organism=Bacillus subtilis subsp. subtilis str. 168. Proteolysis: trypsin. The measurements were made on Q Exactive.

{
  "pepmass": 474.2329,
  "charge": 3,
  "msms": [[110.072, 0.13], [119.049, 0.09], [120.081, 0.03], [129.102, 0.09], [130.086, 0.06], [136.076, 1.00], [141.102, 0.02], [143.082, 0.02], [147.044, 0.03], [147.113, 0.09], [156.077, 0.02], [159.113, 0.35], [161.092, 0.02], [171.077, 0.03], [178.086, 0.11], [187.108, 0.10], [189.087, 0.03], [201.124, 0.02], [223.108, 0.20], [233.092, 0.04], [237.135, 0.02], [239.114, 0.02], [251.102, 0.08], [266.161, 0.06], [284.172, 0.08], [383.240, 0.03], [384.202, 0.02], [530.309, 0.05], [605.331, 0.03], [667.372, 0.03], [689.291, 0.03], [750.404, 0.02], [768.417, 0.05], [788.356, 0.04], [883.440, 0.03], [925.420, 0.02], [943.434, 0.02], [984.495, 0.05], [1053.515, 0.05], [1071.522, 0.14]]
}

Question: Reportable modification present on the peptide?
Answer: No reportable modification.

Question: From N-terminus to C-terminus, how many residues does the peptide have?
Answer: A total of 12 residues.

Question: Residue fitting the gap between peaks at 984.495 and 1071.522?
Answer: The distance between the peaks is 87.027, which fits the residue mass of serine (S), 87.032.

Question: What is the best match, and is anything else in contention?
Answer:
* YSVSTDTHFVHK, 0.99

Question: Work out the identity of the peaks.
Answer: 147.113: y1; 284.172: y2; 383.240: y3; 530.309: y4; 667.372: y5; 768.417: y6; 883.440: y7; 984.495: y8; 1071.522: y9; 251.102: b2; 129.102: y1-H2O; 130.086: y1-NH3; 266.161: y2-H2O; 750.404: y6-H2O; 1053.515: y9-H2O; 233.092: b2-H2O; 223.108: a2; 159.113: internal-SV-CO; 161.092: internal-ST-CO; 171.077: internal-ST-H2O; 187.108: internal-SV; 189.087: internal-ST; 237.135: internal-VH; 239.114: internal-TH; 384.202: internal-HFV; 110.072: immonium H; 120.081: immonium F; 136.076: immonium Y

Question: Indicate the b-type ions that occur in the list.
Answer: b2.

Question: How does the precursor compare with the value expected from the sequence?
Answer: Theory gives m/z 474.2334; the error is then -1.0 ppm.

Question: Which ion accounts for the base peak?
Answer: m/z 136.076, ion immonium Y, the immonium ion of tyrosine.

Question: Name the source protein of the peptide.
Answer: Alkyl hydroperoxide reductase C (ahpC, P80239), residues 69 to 80.